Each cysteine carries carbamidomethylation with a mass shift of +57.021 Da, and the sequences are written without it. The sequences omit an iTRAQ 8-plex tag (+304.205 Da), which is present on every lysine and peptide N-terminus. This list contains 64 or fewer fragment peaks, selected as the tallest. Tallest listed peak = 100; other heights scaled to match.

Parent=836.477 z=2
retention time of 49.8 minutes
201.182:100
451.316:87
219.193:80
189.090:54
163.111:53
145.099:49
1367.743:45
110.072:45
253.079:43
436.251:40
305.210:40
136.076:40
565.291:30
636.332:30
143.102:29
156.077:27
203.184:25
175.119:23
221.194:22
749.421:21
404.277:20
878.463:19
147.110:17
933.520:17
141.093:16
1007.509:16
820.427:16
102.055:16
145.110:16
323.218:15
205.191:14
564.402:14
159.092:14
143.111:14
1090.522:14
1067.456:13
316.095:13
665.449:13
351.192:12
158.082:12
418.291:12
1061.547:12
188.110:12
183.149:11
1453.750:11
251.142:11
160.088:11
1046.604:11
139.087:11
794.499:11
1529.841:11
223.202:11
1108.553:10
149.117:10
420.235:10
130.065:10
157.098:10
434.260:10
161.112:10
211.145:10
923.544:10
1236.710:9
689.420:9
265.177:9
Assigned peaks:
451.316: y1 +K
564.402: y2 +L
665.449: y3 +T
794.499: y4 +E
923.544: y5 +E
1236.710: y8 +EAL
436.251: b1 +M
565.291: b2 +E
636.332: b3 +A
749.421: b4 +L
878.463: b5 +E
1007.509: b6 +E
1108.553: b7 +T
1090.522: b7-18
102.055: E immonium
Top candidate: MEALEETLK (firm, 99%)
Modifications: only the fixed ones | Monoisotopic mass: 1670.9374 Da | Bond coverage: 8 of 8 | Source protein: Dystonin (C7M84_001424, A0A423TTR8) | Location: 2113-2121 | Protein's organism: Penaeus vannamei | Neutral mass: 1670.939 Da

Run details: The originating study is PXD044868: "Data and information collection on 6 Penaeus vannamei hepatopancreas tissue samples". Species of origin: Penaeus vannamei. Sample conditions: material: hepatopancreas; treatment: white spot syndrome virus infection; time: 12 h post infection. Digestion protease: trypsin. What were the spectra measured on? Q Exactive HF.